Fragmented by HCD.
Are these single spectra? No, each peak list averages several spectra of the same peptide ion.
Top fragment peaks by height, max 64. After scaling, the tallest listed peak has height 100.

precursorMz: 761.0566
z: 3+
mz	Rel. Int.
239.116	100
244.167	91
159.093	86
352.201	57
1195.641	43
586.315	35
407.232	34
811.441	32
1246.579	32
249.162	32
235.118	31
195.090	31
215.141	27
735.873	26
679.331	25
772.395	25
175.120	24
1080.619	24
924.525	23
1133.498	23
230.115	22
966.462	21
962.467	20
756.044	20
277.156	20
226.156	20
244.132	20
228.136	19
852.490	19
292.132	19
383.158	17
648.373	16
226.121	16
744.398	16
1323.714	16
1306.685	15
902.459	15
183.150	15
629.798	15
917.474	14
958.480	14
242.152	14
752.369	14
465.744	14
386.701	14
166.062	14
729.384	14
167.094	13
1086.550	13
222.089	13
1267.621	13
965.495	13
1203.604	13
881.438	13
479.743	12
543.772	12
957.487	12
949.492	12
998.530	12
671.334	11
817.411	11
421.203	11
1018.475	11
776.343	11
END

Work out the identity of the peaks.
244.167 y2 +PK, 407.232 y3 +Y, 648.373 y5 +QI, 811.441 y6 +Y, 924.525 y7 +I, 1080.619 y9 +GV, 1195.641 y10 +N[+0.9840], 1323.714 y11 +Q, 965.495 y15++, 239.116 b2 +TH, 352.201 b3 +L, 586.315 b5 +PH, 772.395 b6 +W, 386.701 b6++, 958.480 b7 +W, 479.743 b7++, 543.772 b8++ +Q, 629.798 b10++ +N[+0.9840]G, 679.331 b11++ +V, 735.873 b12++ +I, 817.411 b13++ +Y, 881.438 b14++ +Q, 226.156 y2-H2O, 1306.685 y11-NH3, 744.398 a6, 235.118 PH internal, 242.152 QI internal, 249.162 IY-CO internal, 277.156 IY internal, 292.132 YQ internal, 421.203 PHW internal, 159.093 imm(W)

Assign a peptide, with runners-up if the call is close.
THLPHWWQN[+0.9840]GVIYQIYPK
Conf.: 0.99
Other possibilities: -